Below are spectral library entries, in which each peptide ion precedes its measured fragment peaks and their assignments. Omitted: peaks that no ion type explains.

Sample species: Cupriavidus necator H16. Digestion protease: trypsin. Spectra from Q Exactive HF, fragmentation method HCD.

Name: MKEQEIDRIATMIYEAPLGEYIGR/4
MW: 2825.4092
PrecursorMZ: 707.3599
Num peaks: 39
211.144 11 internal PL
232.140 7 y2
233.095 3 internal TM
260.143 4 b2
265.118 4 internal YE-CO
268.166 5 internal PLG
293.113 17 internal YE
345.225 7 y3
364.150 6 internal YEA
397.209 3 internal PLGE
452.748 54 y8++
488.267 7 y9++
508.288 17 y4
607.815 4 b10++
637.332 13 y5
649.332 6 b11-H2O++
658.338 22 b11++
674.006 3 b17+++
694.352 95 y6
714.850 16 b12-H2O++
723.857 46 b12++
771.886 5 b13-NH3++
780.400 60 b13++
807.436 37 y7
852.925 3 b14-H2O++
861.931 23 b14++
887.455 4 y8-NH3
904.489 100 y8
917.441 3 b15-H2O++
926.453 26 b15++
961.972 16 b16++
975.526 15 y9
1086.558 3 y10-H2O
1104.573 5 y10
1143.584 3 b9
1214.619 6 b10
1315.675 4 b11
1446.711 7 b12
1559.789 6 b13
Confidence: very high, 99%